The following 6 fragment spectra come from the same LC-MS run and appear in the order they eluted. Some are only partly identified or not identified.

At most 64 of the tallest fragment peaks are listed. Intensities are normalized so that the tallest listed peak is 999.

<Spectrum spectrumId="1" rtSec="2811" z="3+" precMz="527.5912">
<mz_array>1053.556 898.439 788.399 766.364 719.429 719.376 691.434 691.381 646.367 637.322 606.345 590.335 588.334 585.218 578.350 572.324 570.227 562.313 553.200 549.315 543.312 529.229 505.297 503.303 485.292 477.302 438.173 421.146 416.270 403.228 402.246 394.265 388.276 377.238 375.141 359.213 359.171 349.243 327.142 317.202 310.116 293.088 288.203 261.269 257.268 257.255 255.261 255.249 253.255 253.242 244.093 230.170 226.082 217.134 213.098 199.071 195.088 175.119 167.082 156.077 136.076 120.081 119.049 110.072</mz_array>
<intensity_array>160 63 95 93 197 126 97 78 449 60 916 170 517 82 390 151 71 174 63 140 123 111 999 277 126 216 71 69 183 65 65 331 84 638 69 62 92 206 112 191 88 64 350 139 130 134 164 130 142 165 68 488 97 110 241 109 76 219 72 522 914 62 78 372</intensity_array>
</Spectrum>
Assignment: (+229.16)-FQTLYENENGH (confident)
Fragment matches: 110.072 [H immonium], 120.081 [F immonium], 136.076 [Y immonium], 156.077 [y1], 195.088 [y2-H2O], 213.098 [y2], 226.082 [EN-H2O internal], 230.170 [cleaved tag], 244.093 [EN internal], 310.116 [y3-NH3], 327.142 [y3], 349.243 [a1], 377.238 [b1], 438.173 [y4-H2O], 477.302 [a2], 505.297 [b2], 553.200 [y5-NH3], 570.227 [y5], 578.350 [a3], 588.334 [b3-H2O], 606.345 [b3], 691.434 [a4], 719.429 [b4]

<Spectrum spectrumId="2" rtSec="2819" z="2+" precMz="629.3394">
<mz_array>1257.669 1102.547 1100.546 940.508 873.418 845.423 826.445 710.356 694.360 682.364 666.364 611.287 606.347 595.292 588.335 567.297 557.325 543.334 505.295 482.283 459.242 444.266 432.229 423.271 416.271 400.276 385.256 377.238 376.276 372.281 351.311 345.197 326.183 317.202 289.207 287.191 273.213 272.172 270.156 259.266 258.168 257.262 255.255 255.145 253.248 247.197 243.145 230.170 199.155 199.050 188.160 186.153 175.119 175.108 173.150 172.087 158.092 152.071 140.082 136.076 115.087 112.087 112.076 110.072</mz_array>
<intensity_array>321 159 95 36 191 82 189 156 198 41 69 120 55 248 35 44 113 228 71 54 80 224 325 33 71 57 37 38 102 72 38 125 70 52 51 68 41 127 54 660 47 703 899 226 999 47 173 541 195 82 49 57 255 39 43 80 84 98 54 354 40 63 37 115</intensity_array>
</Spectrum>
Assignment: no reliable match

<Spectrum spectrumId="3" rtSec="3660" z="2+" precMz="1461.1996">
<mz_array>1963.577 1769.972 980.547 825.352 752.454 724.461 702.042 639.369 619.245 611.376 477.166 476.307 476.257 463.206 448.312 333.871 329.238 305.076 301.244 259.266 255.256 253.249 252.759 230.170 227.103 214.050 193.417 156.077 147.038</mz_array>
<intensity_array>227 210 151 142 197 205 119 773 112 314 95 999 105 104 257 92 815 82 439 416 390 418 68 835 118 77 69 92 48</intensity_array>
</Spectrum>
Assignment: (+229.16)-VFYLGGNPETEFPETQEEQQGRH (probable)
Fragment matches: 156.077 [y1], 227.103 [PE internal], 230.170 [cleaved tag], 301.244 [a1], 329.238 [b1], 448.312 [a2], 476.307 [b2], 611.376 [a3], 639.369 [b3], 724.461 [a4], 752.454 [b4], 980.547 [b7]

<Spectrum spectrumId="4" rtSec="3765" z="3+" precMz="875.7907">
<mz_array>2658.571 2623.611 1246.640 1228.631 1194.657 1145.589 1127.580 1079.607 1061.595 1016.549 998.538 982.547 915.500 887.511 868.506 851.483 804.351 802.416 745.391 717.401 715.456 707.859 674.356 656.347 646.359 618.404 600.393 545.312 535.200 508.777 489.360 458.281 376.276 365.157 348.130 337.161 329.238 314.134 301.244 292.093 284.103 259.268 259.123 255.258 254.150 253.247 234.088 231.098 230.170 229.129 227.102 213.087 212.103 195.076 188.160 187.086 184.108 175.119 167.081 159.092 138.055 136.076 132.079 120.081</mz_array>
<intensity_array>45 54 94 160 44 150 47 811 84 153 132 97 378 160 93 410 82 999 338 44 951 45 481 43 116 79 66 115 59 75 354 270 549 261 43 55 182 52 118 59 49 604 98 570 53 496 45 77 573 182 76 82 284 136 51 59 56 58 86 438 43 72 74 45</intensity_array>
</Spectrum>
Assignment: (+229.16)-VESEAGLTETWNPNH(+15.99)PELK(+229.16) (likely)
Fragment matches: 159.092 [W immonium], 184.108 [NP-CO internal], 212.103 [NP internal], 213.087 [TE-H2O internal], 227.102 [PE internal], 230.170 [cleaved tag], 231.098 [TE internal], 301.244 [a1], 329.238 [b1], 365.157 [PNH(+15.99) internal], 376.276 [y1], 458.281 [b2], 489.360 [y2], 545.312 [b3], 600.393 [y3-H2O], 618.404 [y3], 646.359 [a4], 656.347 [b4-H2O], 674.356 [b4], 715.456 [y4], 717.401 [a5], 745.391 [b5], 802.416 [b6], 851.483 [y5-NH3], 868.506 [y5], 915.500 [b7], 982.547 [y6], 998.538 [b8-H2O], 1016.549 [b8], 1061.595 [y7-H2O], 1079.607 [y7], 1127.580 [b9-H2O], 1145.589 [b9], 1228.631 [b10-H2O], 1246.640 [b10]

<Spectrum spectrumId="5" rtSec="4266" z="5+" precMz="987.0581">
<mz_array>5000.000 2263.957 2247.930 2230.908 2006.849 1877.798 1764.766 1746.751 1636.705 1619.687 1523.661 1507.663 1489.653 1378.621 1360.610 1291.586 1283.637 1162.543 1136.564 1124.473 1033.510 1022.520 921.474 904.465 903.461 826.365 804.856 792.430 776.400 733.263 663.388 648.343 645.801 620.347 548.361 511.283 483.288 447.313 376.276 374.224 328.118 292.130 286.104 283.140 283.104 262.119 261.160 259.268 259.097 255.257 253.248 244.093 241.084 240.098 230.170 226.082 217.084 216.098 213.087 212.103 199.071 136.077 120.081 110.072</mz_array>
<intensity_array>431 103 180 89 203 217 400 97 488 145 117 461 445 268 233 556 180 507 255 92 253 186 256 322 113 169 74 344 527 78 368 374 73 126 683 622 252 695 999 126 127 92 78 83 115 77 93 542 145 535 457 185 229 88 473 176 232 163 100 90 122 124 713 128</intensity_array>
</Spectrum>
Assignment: unidentified

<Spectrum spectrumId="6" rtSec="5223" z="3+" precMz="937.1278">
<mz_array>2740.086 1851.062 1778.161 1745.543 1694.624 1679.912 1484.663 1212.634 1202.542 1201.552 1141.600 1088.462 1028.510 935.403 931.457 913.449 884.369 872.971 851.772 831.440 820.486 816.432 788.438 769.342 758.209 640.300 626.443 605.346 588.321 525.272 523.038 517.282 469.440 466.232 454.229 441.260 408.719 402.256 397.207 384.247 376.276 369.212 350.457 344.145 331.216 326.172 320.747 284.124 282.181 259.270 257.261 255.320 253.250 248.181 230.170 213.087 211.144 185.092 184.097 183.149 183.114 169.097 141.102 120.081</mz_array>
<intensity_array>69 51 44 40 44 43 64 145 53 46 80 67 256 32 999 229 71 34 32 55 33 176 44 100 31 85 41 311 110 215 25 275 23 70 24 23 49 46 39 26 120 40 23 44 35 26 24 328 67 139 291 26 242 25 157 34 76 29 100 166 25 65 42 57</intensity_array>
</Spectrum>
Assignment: [+229.1629]-TADAK[+100.0160]DPLAIPADLGFDEDC[+45.9877]K[+229.1629] (possible)
Fragment matches: 120.081 [F immonium], 141.102 [PA-CO internal], 169.097 [PA internal], 183.149 [PL-CO internal], 185.092 [DP-CO internal], 211.144 [PL internal], 213.087 [DP internal], 230.170 [cleaved tag], 282.181 [PLA internal], 284.124 [PAD internal], 326.172 [DPL internal], 331.216 [b1], 344.145 [K[+100.0160]D internal], 376.276 [y1], 384.247 [b2-H2O], 397.207 [DPLA internal], 402.256 [b2], 408.719 [b5²⁺], 454.229 [PADLG internal], 466.232 [b6²⁺], 517.282 [b3], 525.272 [y2], 588.321 [b4], 640.300 [y3], 769.342 [y4], 788.438 [a5], 816.432 [b5], 884.369 [y5], 913.449 [b6-H2O], 931.457 [b6], 1028.510 [b7], 1088.462 [y7], 1141.600 [b8], 1201.552 [y8], 1212.634 [b9], 1484.663 [y11]

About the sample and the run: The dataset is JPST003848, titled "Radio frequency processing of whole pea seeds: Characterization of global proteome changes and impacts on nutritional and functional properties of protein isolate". Sample source (organism): Lathyrus oleraceus subsp. oleraceus. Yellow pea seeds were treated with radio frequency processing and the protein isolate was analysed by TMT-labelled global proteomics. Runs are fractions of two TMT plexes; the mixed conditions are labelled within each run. Conditions of this sample: material: seed protein isolate. Protein digestion was performed with trypsin. Mass spectrometer used: Q Exactive.